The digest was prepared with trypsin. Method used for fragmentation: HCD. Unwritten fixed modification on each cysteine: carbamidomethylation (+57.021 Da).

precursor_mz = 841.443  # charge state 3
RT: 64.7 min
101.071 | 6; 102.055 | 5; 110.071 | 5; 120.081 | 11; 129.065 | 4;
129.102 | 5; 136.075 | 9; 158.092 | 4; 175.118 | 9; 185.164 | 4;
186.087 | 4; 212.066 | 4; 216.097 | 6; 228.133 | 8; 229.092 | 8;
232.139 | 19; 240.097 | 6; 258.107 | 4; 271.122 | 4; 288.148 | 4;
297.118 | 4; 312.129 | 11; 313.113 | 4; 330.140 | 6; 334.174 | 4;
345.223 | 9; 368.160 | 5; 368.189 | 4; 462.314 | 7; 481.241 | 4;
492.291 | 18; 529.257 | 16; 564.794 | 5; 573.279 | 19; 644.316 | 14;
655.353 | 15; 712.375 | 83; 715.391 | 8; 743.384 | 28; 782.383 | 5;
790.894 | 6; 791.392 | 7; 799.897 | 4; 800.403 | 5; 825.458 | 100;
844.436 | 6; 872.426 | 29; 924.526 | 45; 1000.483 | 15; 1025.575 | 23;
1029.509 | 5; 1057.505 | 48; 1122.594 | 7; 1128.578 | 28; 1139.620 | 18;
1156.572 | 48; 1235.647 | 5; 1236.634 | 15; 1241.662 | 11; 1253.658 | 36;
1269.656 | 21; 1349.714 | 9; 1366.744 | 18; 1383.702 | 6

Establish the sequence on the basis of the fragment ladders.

The precursor is at m/z 841.443, its charge is 3+, and its neutral mass is 2521.307 Da.

y ladder, read from the C-terminal end, beginning with water plus a proton (19.018):
y1 175.118: +156.100 = R
y2 232.139: +57.021 = G
y3 345.223: +113.084 = L/I
y4 492.291: +147.068 = F
y5 655.353: +163.062 = Y
y6 712.375: +57.022 = G
y7 825.458: +113.083 = L/I
y8 924.526: +99.068 = V
y9 1025.575: +101.049 = T
y10 1139.620: +114.045 = N
y11 1253.658: +114.038 = N
y12 1366.744: +113.086 = L/I
Gap between the last y ion and the whole peptide (MH+): 1155.57 = a gap (residues unknown)

b ladder, starting at 1.007 for a proton, read from the N-terminus:
b2 288.148: +287.141 = tentatively M + R, or T + W, order unknown
b(n) 573.279: +285.131 = tentatively E + R, or V + W, order unknown
b(n) 644.316: +71.037 = A
b(n) 743.384: +99.068 = V
b(n) 872.426: +129.042 = E
b(n) 1000.483: +128.057 = Q
b(n) 1057.505: +57.022 = G
b(n) 1156.572: +99.067 = V
b(n) 1269.656: +113.084 = L/I
b(n) 1383.702: +114.046 = N

That gives (287.141 Da)(285.131 Da)AVEQGVLNNTVLGYFLGR; these steps do not settle the rest. Each L may be isoleucine.

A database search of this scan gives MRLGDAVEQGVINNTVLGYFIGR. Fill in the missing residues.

The gap of 287.141 is MR, calculated 287.142.
The gap of 285.131 is LGD, calculated 285.132.
The whole peptide comes to 2521.311 Da, against 2521.307 measured.

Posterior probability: 0.99
Matched peaks:
- 175.118: y(1)
- 232.139: y(2)
- 345.223: y(3)
- 492.291: y(4)
- 655.353: y(5)
- 712.375: y(6)
- 825.458: y(7)
- 924.526: y(8)
- 1025.575: y(9)
- 1139.620: y(10)
- 1253.658: y(11)
- 1366.744: y(12)
- 288.148: b(2)
- 573.279: b(5)
- 644.316: b(6)
- 743.384: b(7)
- 872.426: b(8)
- 1000.483: b(9)
- 1057.505: b(10)
- 529.257: b(10)++
- 1156.572: b(11)
- 1269.656: b(12)
- 1383.702: b(13)
- 799.897: b(15)++
- 158.092: y(1)-NH3
- 1122.594: y(10)-NH3
- 1235.647: y(11)-H2O
- 1236.634: y(11)-NH3
- 1349.714: y(12)-NH3
- 271.122: b(2)-NH3
- 790.894: b(15)-H2O++
- 791.392: b(15)-NH3++
- 715.391: a(7)
- 844.436: a(8)
- 1029.509: a(10)
- 1128.578: a(11)
- 1241.662: a(12)
- 186.087: int QG
- 216.097: int NT
- 228.133: int IN
- 229.092: int NN
- 240.097: int EQ-H2O
- 258.107: int EQ
- 312.129: int NNT-H2O
- 330.140: int NNT
- 334.174: int LGY
- 368.160: int GYF
- 481.241: int LGYF
- 101.071: immonium Q
- 102.055: immonium E
- 120.081: immonium F
- 136.075: immonium Y
- 800.403: b(15)++ 13C